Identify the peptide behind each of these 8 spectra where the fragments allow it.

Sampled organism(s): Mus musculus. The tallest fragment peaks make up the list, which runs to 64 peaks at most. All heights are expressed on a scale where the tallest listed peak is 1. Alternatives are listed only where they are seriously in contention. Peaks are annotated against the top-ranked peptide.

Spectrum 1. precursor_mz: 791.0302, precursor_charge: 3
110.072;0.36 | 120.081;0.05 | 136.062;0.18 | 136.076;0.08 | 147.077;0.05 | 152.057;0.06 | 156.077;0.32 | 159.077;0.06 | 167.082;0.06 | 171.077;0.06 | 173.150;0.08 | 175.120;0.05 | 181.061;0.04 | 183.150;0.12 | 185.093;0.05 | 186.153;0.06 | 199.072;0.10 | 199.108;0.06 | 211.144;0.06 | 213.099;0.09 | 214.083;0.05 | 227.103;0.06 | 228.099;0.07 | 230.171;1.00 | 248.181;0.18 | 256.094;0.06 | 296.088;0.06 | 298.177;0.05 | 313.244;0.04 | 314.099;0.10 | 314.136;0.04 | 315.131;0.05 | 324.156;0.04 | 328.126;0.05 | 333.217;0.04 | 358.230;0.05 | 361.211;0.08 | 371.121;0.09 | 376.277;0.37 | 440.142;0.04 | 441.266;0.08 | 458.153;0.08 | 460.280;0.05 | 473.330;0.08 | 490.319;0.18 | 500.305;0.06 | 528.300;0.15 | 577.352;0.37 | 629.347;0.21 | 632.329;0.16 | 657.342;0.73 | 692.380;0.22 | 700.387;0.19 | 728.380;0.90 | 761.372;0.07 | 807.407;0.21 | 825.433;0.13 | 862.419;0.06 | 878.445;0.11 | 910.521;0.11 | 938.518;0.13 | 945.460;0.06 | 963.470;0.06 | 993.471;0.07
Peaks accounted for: [(376.28, "y1"), (490.32, "y2"), (577.35, "y3"), (692.38, "y4"), (807.41, "y5"), (878.45, "y6"), (993.47, "y7"), (441.27, "b2"), (528.30, "b3"), (657.34, "b4"), (728.38, "b5"), (825.43, "b6"), (938.52, "b7"), (500.31, "a3"), (629.35, "a4"), (700.39, "a5"), (910.52, "a7"), (183.15, "PL-CO internal"), (211.14, "PL internal"), (230.17, "intact tag")]
Match: [TMT6plex]-PNSEAPLS[Phospho]GSEDADDSNK[TMT6plex] (prob. 65%); alternatively [TMT6plex]-PNSEAPLSGS[Phospho]EDADDSNK[TMT6plex] (prob. 35%)
Source protein: Eukaryotic translation initiation factor 5B (Eif5b, Q05D44); Taxon: Mus musculus; Measured neutral mass: 2370.069 Da

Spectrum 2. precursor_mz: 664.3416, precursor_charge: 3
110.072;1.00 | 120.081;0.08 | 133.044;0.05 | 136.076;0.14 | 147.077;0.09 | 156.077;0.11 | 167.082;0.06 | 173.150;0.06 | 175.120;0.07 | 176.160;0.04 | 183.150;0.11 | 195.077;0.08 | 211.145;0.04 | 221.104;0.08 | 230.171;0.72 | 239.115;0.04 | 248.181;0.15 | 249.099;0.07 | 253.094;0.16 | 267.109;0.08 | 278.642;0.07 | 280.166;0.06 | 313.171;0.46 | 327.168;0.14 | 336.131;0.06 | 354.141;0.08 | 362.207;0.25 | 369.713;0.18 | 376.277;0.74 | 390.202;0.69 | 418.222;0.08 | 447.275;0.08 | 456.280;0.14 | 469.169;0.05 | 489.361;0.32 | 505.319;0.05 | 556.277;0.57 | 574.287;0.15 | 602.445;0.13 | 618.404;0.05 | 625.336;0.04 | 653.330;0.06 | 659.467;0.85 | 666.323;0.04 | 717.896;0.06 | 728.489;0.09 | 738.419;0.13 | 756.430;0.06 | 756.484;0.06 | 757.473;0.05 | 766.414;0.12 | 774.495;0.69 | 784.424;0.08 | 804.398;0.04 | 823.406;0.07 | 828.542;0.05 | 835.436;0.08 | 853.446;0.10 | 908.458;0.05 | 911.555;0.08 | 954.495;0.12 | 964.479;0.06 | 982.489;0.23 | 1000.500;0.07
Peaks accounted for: [(376.28, "y1"), (489.36, "y2"), (602.45, "y3"), (659.47, "y4"), (774.50, "y5"), (911.56, "y6"), (456.28, "y6++"), (390.20, "b1"), (757.47, "y5-NH3"), (556.28, "b3-H3PO4"), (653.33, "b4-H3PO4"), (766.41, "b5-H3PO4"), (853.45, "b6-H3PO4"), (982.49, "b7-H3PO4"), (362.21, "a1"), (183.15, "PI-CO internal"), (211.15, "PI internal"), (239.12, "EH-CO internal"), (249.10, "EH-H2O internal"), (253.09, "HN[Deamidated] internal"), (267.11, "EH internal"), (336.13, "SEH-H2O internal"), (354.14, "SEH internal"), (469.17, "SEHN[Deamidated] internal"), (110.07, "immonium H"), (133.04, "immonium C(cam)"), (230.17, "intact tag")]
Match: [TMT6plex]-C[Carbamidomethyl]PS[Phospho]PISEHN[Deamidated]GLIK[TMT6plex] (prob. 90%); alternatively [TMT6plex]-C[Carbamidomethyl]PSPIS[Phospho]EHN[Deamidated]GLIK[TMT6plex] (prob. 5%)
PTMs: a TMT 6/10/11-plex tag on the N-terminus, carbamidomethylation on C1, phosphorylation on S3, deamidation on N9 and a TMT 6/10/11-plex tag on K13; Theoretical neutral mass: 1990.0001 Da; Source protein: Fibronectin type-III domain-containing protein 3A (Fndc3a, Q8BX90); Taxon: Mus musculus; Measured neutral mass: 1990.003 Da; Order not fixed by the main ion series: P2-E7

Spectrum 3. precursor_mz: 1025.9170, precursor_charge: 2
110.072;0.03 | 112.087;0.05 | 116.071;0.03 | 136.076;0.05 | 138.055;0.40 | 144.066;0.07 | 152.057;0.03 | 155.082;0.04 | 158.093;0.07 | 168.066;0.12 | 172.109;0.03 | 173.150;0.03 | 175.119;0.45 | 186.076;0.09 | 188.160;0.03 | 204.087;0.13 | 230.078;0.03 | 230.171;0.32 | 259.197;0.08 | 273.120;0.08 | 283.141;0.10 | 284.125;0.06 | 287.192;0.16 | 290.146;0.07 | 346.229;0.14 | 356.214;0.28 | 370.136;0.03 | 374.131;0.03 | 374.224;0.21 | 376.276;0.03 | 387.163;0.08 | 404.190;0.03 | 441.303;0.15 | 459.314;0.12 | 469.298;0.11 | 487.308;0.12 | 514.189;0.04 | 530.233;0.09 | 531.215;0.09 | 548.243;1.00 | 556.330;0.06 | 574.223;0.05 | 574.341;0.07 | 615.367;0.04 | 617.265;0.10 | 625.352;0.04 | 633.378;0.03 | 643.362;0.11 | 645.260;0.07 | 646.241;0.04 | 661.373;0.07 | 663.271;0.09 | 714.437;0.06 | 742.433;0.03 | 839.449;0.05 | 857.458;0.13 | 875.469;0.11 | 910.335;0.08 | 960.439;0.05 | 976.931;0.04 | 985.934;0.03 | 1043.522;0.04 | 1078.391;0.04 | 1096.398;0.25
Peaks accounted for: [(175.12, "y1"), (290.15, "y2"), (404.19, "y3"), (548.24, "y5"), (663.27, "y6"), (910.34, "y8"), (1096.40, "y10"), (287.19, "b1"), (374.22, "b2"), (487.31, "b3"), (574.34, "b4"), (158.09, "y1-NH3"), (273.12, "y2-NH3"), (387.16, "y3-NH3"), (530.23, "y5-H2O"), (531.22, "y5-NH3"), (645.26, "y6-H2O"), (646.24, "y6-NH3"), (1078.39, "y10-H2O"), (356.21, "b2-H2O"), (469.30, "b3-H2O"), (556.33, "b4-H2O"), (643.36, "b5-H3PO4"), (742.43, "b6-H3PO4"), (857.46, "b7-H3PO4"), (1043.52, "b9-H3PO4"), (259.20, "a1"), (346.23, "a2"), (459.31, "a3"), (976.93, "parent-H3PO4++"), (230.08, "ND internal"), (374.13, "N[Deamidated]GSN internal"), (112.09, "immonium R-NH3"), (230.17, "intact tag")]
Match: [TMT6plex]-GSISS[Phospho]VDGESC[Carbamidomethyl]N[Deamidated]GSNDR (prob. 90%); alternatively [TMT6plex]-GSIS[Phospho]SVDGESC[Carbamidomethyl]N[Deamidated]GSNDR (prob. 10%)
PTMs: a TMT 6/10/11-plex tag on the N-terminus, phosphorylation on S5, carbamidomethylation on C11 and deamidation on N12; Theoretical neutral mass: 2049.8149 Da; Source protein: TBC1 domain family member 23 (Tbc1d23, Q8K0F1); Taxon: Mus musculus; Measured neutral mass: 2049.819 Da; Order not fixed by the main ion series: S5-D7, G8-E9, S10-C11, G13-S14

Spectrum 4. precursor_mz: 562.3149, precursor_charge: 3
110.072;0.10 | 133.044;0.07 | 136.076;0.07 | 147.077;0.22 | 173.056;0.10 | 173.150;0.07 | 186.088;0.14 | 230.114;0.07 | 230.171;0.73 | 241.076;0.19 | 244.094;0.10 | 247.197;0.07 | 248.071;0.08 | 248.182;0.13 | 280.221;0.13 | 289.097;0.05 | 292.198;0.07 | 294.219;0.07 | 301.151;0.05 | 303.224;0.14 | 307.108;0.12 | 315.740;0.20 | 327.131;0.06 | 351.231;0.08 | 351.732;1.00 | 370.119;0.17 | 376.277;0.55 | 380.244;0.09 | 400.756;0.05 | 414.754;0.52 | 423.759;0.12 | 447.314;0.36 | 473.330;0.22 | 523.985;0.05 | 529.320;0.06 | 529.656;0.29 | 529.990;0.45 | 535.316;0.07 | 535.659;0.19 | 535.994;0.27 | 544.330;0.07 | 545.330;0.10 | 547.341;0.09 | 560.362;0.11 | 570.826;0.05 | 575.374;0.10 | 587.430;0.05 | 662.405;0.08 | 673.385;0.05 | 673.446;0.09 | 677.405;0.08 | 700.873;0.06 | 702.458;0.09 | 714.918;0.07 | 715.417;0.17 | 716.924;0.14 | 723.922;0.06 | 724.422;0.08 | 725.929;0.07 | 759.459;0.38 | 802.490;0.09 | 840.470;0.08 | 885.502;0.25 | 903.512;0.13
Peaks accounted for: [(376.28, "y1"), (447.31, "y2"), (575.37, "y3"), (662.41, "y4"), (587.43, "b1"), (294.22, "b1++"), (702.46, "b2"), (351.73, "b2++"), (380.24, "b3++"), (885.50, "y7-H3PO4"), (414.75, "b4-H3PO4++"), (570.83, "b7-H3PO4++"), (529.66, "parent-H3PO4+++"), (230.17, "intact tag"), (529.99, "parent-H3PO4+++ iso1")]
Match: [TMT6plex]-K[TMT6plex]DGS[Phospho]PSQAK[TMT6plex] (prob. 95%)
PTMs: a TMT 6/10/11-plex tag on the N-terminus, a TMT 6/10/11-plex tag on K1, phosphorylation on S4 and a TMT 6/10/11-plex tag on K9; Theoretical neutral mass: 1683.9165 Da; Source protein: Ribosome-binding protein 1 (Rrbp1, Q99PL5); Taxon: Mus musculus; Measured neutral mass: 1683.923 Da; Order not fixed by the main ion series: S4-P5

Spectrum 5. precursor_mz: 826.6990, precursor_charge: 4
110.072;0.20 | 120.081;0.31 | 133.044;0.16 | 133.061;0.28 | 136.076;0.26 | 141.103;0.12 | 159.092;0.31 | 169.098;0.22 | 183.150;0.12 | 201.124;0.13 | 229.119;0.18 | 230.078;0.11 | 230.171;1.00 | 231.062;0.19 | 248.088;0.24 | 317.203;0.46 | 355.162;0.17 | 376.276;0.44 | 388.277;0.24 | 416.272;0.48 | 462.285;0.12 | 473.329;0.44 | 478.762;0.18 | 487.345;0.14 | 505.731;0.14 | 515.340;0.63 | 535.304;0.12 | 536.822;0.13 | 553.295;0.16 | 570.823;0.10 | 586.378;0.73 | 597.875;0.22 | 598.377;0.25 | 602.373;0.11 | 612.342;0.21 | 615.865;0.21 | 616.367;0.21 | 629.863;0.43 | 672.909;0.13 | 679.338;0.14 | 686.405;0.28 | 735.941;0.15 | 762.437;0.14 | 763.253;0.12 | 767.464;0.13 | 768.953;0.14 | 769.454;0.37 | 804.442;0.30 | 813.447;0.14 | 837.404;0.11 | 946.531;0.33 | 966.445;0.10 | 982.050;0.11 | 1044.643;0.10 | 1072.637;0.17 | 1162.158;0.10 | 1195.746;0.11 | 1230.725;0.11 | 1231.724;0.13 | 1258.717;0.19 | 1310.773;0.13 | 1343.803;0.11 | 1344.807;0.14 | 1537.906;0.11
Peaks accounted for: none made
Match: no reliable match
Measured neutral mass: 3302.767 Da

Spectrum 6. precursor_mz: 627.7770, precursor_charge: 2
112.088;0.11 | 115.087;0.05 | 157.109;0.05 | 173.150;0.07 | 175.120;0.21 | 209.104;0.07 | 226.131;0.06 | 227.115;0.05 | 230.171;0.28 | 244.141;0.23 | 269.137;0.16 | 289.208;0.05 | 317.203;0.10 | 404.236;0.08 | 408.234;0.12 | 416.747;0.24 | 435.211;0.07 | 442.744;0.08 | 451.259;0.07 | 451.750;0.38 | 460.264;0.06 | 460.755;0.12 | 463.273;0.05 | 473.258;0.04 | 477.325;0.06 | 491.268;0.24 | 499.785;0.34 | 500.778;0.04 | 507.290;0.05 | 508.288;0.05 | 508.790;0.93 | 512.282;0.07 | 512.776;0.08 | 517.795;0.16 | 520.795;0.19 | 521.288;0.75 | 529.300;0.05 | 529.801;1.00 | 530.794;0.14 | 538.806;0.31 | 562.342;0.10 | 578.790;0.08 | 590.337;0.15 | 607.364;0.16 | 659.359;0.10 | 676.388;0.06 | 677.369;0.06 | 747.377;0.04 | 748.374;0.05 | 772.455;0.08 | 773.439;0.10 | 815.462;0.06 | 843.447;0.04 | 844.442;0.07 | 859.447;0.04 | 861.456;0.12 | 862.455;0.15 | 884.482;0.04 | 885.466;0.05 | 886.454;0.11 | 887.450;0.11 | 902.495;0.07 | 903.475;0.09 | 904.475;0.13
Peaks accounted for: [(175.12, "y1"), (317.20, "b1"), (404.24, "b2"), (491.27, "b3"), (590.34, "b4"), (157.11, "y1-H2O"), (244.14, "y2-H3PO4"), (473.26, "b3-H2O"), (659.36, "b5-H3PO4"), (815.46, "b6-H3PO4"), (408.23, "b6-H3PO4++"), (289.21, "a1"), (463.27, "a3"), (562.34, "a4"), (578.79, "parent-H3PO4++"), (112.09, "immonium R-NH3"), (230.17, "intact tag")]
Match: [TMT6plex]-SSSVS[Phospho]RS[Phospho]R (prob. 95%)
PTMs: a TMT 6/10/11-plex tag on the N-terminus, phosphorylation on S5 and phosphorylation on S7; Theoretical neutral mass: 1253.5369 Da; Source protein: Serine/arginine-rich splicing factor 2 (Srsf2, Q62093); Taxon: Mus musculus; Measured neutral mass: 1253.539 Da; Order not fixed by the main ion series: S5-S7

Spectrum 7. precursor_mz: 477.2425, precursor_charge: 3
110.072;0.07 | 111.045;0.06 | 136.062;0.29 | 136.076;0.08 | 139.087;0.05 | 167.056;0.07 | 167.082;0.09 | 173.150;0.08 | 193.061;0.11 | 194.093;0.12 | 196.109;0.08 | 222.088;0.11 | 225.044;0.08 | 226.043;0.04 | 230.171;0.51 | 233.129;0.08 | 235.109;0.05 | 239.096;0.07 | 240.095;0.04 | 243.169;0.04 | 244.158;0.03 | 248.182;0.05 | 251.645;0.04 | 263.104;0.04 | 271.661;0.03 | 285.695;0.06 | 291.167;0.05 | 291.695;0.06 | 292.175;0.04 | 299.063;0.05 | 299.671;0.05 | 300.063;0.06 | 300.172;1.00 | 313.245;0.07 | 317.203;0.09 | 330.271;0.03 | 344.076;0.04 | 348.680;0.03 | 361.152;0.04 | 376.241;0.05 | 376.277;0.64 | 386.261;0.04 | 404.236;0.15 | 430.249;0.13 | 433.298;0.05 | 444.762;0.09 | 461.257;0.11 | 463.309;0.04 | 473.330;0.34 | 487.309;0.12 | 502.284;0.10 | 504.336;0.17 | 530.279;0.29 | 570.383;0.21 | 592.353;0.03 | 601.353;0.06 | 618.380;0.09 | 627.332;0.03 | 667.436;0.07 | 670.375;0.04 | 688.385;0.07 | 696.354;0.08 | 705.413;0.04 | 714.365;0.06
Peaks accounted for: [(376.28, "y1"), (504.34, "y2"), (618.38, "y3"), (705.41, "y4"), (317.20, "b1"), (404.24, "b2"), (461.26, "b3"), (487.31, "y2-NH3"), (244.16, "y2-NH3++"), (601.35, "y3-NH3"), (688.39, "y4-NH3"), (530.28, "b4-H3PO4"), (627.33, "b5-H3PO4"), (714.37, "b6-H3PO4"), (376.24, "a2"), (230.17, "intact tag")]
Match: [TMT6plex]-SSGS[Phospho]PSNQK[TMT6plex] (prob. 99%)
PTMs: a TMT 6/10/11-plex tag on the N-terminus, phosphorylation on S4 and a TMT 6/10/11-plex tag on K9; Theoretical neutral mass: 1428.7016 Da; Source protein: UBX domain-containing protein 10 (Ubxn10, Q8BG34); Taxon: Mus musculus; Measured neutral mass: 1428.706 Da; Order not fixed by the main ion series: S4-P5

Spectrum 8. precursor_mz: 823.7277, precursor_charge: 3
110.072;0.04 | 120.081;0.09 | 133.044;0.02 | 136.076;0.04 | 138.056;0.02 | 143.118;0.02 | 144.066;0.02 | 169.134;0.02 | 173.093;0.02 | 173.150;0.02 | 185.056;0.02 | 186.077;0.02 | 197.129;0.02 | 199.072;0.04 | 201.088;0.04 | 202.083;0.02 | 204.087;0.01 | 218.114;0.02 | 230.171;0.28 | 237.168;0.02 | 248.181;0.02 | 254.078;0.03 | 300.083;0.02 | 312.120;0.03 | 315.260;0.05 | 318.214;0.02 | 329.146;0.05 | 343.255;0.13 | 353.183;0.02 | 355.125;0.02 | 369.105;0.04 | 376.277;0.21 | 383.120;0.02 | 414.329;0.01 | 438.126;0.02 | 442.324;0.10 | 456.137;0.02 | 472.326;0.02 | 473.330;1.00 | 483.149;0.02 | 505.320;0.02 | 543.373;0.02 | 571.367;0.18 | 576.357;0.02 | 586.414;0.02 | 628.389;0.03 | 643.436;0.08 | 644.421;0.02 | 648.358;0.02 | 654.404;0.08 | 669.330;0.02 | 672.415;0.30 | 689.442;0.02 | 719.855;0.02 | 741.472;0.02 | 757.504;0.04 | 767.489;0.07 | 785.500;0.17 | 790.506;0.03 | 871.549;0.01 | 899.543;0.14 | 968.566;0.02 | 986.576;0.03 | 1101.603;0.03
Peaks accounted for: [(376.28, "y1"), (473.33, "y2"), (237.17, "y2++"), (586.41, "y3"), (643.44, "y4"), (790.51, "y5"), (343.26, "b1"), (442.32, "b2"), (571.37, "b3"), (672.42, "b4"), (785.50, "b5"), (899.54, "b6"), (986.58, "b7"), (1101.60, "b8"), (654.40, "b4-H2O"), (767.49, "b5-H2O"), (968.57, "b7-H2O"), (315.26, "a1"), (414.33, "a2"), (543.37, "a3"), (644.42, "a4"), (757.50, "a5"), (871.55, "a6"), (202.08, "NS internal"), (120.08, "immonium F"), (230.17, "intact tag")]
Match: [TMT6plex]-IVETINSDS[Phospho]DS[Phospho]EFGIPK[TMT6plex] (prob. 95%)
PTMs: a TMT 6/10/11-plex tag on the N-terminus, phosphorylation on S9, phosphorylation on S11 and a TMT 6/10/11-plex tag on K17; Theoretical neutral mass: 2468.1531 Da; Source protein: DNA topoisomerase 2-beta (Top2b, Q64511); Taxon: Mus musculus; Measured neutral mass: 2468.161 Da; Order not fixed by the main ion series: S9-E12